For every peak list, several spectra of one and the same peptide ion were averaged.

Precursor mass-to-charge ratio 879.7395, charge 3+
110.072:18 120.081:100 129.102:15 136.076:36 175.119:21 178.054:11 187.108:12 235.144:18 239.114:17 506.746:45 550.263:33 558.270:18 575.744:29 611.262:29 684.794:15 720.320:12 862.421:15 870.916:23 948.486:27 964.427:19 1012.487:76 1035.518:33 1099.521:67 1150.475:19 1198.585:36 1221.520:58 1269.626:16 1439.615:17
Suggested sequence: HTYGVYNEEGAFAVSPDDM(+15.99)IHIR
How sure: highly likely, 90%
Mods: oxidation on M19 | Theoretical neutral mass: 2636.1966 Da | Intensity explained: 90%
Peak labels:
  120.081 immonium F
  1012.487 y8+
  1099.521 y9+
  1221.520 b11+
  506.746 y8++
  1198.585 y10+
  136.076 immonium Y
  1035.518 y9-CH4SO+
  550.263 y9++
  611.262 b11++
  575.744 b10++
  948.486 y8-CH4SO+
  175.119 y1+
  964.427 b8+
  1150.475 b10+
  558.270 b5+
  110.072 immonium H
  1439.615 b13+
  239.114 b2+
  1269.626 y11+
  684.794 b12++
  720.320 b13++
  187.108 int VS

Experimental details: Taxonomy: Escherichia coli. Fragmentation technique: HCD.